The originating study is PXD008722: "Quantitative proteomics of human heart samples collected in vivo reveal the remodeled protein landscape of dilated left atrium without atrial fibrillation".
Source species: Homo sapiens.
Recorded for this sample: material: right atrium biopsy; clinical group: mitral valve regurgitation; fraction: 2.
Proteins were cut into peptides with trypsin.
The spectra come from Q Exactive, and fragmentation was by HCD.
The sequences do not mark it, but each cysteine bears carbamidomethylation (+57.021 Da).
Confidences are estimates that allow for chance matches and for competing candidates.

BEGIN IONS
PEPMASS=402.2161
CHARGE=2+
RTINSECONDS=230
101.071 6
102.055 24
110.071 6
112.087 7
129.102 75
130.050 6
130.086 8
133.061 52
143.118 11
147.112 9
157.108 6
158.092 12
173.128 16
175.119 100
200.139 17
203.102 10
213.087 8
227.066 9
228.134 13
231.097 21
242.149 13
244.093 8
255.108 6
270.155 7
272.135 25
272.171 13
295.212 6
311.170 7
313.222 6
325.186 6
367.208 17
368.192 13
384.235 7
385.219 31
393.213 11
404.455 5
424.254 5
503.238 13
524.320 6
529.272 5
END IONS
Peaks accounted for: 133.061 -> y1, 102.055 -> E immonium, 200.139 -> b2, 393.213 -> parent-18^2, 244.093 -> y2-18, 295.212 -> b3-18, 313.222 -> b3, 101.071 -> Q immonium, 524.320 -> b5-18, 424.254 -> b4-17
First choice: AKLQTEN
Match confidence: leaning
Measured neutral mass: 802.418 Da